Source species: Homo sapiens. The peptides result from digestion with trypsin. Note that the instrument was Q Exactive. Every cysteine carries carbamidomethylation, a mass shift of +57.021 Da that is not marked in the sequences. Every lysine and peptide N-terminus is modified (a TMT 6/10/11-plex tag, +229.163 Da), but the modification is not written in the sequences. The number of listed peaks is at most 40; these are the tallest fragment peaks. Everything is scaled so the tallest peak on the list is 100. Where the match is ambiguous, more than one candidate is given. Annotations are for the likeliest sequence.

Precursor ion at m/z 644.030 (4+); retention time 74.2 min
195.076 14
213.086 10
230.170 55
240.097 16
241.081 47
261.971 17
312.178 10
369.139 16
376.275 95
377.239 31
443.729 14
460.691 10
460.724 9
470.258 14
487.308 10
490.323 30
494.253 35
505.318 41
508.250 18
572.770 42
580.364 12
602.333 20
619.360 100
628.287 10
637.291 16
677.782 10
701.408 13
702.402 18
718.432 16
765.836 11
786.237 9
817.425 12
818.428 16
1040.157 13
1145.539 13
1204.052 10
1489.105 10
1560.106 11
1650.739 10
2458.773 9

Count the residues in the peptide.
Length: 16 residues.

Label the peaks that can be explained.
y1 +K 376.275
y2 +E 505.318
y4 +VN 718.432
b1 +F 377.239
b2 +L 490.323
b3 +E 619.360
y2-H2O 487.308
y3-NH3 602.333
y4-NH3 701.408
b4-H3PO4 702.402
b5-H3PO4 817.425
cleaved tag 230.170

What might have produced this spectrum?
{"FLET(+79.97)DS(+79.97)EEEQEEVNEK": 0.99}

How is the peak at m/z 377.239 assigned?
m/z 377.239 is labelled b1, which refers to the first residue (F), charge 1+.